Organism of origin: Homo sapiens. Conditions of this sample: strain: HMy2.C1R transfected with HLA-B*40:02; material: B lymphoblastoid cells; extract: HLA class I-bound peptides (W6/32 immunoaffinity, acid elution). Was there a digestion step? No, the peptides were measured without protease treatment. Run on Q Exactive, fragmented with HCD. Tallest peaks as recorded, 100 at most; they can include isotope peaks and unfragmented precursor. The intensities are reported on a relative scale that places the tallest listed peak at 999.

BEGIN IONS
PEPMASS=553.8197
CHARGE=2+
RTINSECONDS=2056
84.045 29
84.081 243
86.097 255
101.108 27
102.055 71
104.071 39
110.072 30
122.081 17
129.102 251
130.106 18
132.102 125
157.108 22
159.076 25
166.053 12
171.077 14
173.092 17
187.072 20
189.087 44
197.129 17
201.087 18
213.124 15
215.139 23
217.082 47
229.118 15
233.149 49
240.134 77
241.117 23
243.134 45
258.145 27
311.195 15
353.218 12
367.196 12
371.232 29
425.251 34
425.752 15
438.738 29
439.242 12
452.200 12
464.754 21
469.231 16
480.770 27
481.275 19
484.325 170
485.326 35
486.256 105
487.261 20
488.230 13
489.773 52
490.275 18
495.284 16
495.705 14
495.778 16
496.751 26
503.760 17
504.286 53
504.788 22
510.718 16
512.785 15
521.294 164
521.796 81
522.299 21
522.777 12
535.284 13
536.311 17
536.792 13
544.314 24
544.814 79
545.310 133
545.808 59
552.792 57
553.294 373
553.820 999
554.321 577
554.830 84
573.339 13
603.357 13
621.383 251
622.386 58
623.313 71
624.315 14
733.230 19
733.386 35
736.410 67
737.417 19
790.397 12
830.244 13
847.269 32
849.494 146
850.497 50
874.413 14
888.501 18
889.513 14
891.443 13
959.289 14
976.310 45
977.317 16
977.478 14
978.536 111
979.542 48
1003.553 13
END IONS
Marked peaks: 484.325 y4+, 621.383 y5+, 311.195 y5++, 736.410 y6+, 849.494 y7+, 425.251 y7++, 978.536 y8+, 489.773 y8++, 258.145 b2+, 371.232 b3+, 486.256 b4+, 623.313 b5+, 438.738 b7++, 495.284 b8++, 480.770 y8-H2O++, 240.134 b2-H2O+, 241.117 b2-NH3+, 353.218 b3-H2O+, 469.231 b4-NH3+, 101.108 a1+, 544.814 prec-H2O++, 545.310 prec-NH3++, 553.820 prec++, 215.139 internal EL-CO, 229.118 internal LD, 243.134 internal EL, 84.045 immonium E-H2O, 84.081 immonium K-NH3, 86.097 immonium L/I, 102.055 immonium E, 110.072 immonium H, 425.752 y7++ isotope, 439.242 b7++ isotope, 481.275 y8-H2O++ isotope, 485.326 y4+ isotope, 487.261 b4+ isotope, 490.275 y8++ isotope, 545.808 prec-NH3++ isotope, 554.321 prec++ isotope, 622.386 y5+ isotope, 624.315 b5+ isotope, 737.417 y6+ isotope, 850.497 y7+ isotope, 979.542 y8+ isotope
Proposed peptide: KELDHPRIV
Estimated probability: 99%
Monoisotopic mass: 1105.6244 Da; Error: +0.4 ppm; Share of listed intensity explained: 66%; Cleavages seen: 7 of 8; Measured neutral mass: 1105.625 Da; Stretches of unproven order: P6-R7